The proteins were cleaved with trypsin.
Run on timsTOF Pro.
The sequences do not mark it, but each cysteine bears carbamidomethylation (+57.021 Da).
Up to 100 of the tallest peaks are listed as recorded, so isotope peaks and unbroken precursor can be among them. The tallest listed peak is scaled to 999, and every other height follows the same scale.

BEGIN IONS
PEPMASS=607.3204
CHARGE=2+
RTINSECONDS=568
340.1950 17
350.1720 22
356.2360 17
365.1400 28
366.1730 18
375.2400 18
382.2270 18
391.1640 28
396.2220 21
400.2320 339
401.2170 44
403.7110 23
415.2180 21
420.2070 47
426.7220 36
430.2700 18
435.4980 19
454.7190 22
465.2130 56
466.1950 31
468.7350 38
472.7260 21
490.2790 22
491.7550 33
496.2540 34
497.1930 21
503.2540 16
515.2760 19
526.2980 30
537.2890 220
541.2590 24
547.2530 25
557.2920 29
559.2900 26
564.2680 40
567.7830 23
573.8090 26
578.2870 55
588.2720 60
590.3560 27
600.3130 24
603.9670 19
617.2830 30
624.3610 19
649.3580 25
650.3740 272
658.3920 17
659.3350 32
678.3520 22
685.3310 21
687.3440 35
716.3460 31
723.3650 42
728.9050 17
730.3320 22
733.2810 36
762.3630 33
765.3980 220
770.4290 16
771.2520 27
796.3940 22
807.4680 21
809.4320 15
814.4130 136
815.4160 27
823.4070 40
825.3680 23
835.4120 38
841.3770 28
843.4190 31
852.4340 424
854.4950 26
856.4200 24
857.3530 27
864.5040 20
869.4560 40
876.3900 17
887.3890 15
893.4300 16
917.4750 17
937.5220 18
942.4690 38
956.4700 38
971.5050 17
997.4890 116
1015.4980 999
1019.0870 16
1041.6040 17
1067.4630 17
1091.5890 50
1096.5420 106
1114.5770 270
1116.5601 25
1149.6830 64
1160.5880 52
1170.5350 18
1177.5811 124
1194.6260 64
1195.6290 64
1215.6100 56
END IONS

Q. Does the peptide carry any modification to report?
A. Modifications to report: none.

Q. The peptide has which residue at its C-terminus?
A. R, arginine.

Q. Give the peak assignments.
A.
400.23: y3
537.29: y4
650.37: y5
765.40: y6
852.43: y7
426.72: y7(2+)
1015.50: y8
1114.58: y9
564.27: b5
814.41: b7
835.41: y7-NH3
997.49: y8-H2O
659.34: b6-H2O
796.39: b7-H2O
350.17: internal-VYS
815.42: b7 13C

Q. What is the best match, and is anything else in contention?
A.
* VVYSDLHPQR [99%]

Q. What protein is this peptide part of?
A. Hyccin 2 (Hycc2, Q8C729), residues 160 to 169.

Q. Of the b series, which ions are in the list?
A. b5 and b7.

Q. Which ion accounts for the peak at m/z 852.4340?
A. The signal at m/z 852.4340 corresponds to y7, namely the last 7 residues (SDLHPQR), charge 1+.